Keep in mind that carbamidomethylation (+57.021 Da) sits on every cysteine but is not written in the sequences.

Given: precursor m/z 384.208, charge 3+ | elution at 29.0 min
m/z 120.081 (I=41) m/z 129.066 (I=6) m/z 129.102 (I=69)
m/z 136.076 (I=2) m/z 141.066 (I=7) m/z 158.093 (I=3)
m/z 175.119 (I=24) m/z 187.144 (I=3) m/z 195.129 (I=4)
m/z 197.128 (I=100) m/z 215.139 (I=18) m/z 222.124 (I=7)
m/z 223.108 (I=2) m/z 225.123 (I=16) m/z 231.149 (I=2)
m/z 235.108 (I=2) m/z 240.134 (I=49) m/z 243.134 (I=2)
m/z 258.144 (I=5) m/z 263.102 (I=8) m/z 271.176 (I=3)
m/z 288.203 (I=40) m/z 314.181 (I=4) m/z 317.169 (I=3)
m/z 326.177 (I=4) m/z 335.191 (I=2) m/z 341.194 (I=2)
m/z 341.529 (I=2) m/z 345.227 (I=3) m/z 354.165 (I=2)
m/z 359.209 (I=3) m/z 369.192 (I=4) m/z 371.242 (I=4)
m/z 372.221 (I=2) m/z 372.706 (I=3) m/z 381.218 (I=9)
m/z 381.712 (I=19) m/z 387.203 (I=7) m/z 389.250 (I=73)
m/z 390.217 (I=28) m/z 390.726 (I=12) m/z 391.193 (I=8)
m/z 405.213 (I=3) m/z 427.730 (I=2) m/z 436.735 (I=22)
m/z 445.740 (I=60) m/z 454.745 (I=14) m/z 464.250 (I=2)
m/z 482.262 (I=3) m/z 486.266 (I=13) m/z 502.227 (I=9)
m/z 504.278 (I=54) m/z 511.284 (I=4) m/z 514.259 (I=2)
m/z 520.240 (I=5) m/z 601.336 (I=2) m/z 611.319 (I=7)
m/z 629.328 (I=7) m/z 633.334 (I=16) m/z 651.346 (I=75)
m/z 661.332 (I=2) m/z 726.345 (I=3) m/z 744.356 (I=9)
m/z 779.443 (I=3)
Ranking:
  ELEKFDTLR | confident, 99%
Mods: none | Chemical formula: C51H83N13O17 | Calculated mass: 1149.6030 Da | Bond coverage: 8 of 8 | Neutral mass: 1149.602 Da | Order taken from the database: none
Identified fragments: 120.081: Imm-F; 158.093: y1-NH3+; 175.119: y1+; 195.129: y3++; 215.139: a2+; 225.123: b2-H2O+; 235.108: int FD-CO; 240.134: int EK-H2O; 243.134: b2+; 258.144: int EK; 263.102: int FD; 271.176: y2-NH3+; 288.203: y2+; 317.169: y5-H2O++; 326.177: y5++; 341.194: y8+++; 341.529: y8+++ iso1; 354.165: b3-H2O+; 371.242: y3-H2O+; 372.221: y3-NH3+; 381.218: y6-H2O++; 381.712: y6-NH3++; 387.203: int EKF-H2O; 389.250: y3+; 405.213: int EKF; 445.740: y7-H2O++; 454.745: y7++; 482.262: b4-H2O+; 486.266: y4-H2O+; 504.278: y4+; 511.284: y8++; 520.240: int EKFD; 629.328: b5-H2O+; 633.334: y5-H2O+; 651.346: y5+; 744.356: b6-H2O+; 779.443: y6+

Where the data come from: The sample: run type: standard. How were the ions fragmented? By HCD. The sample consists of synthetic peptides.